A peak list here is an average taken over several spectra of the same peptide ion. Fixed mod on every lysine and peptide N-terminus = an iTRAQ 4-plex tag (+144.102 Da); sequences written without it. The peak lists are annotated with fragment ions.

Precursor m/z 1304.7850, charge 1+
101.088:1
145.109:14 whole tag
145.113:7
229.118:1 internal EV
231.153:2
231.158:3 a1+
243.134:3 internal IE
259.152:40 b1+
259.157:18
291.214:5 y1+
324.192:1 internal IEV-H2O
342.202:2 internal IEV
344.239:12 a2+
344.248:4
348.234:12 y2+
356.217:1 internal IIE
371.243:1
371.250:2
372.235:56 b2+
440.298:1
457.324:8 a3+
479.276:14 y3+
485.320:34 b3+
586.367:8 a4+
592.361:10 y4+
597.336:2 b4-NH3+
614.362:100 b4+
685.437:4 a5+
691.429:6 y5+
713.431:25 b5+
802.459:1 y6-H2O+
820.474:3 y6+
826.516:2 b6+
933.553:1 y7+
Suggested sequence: NIIEVLMGK (prob. 99%)
Molecular formula: C53[13C]6H105N13[15N]2O15S | Theoretical neutral mass: 1303.7777 Da | Intensity explained: 91% | Cleavages seen: 8 of 8

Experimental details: Organism of origin: Plasmodium falciparum. Fragmentation was carried out by HCD.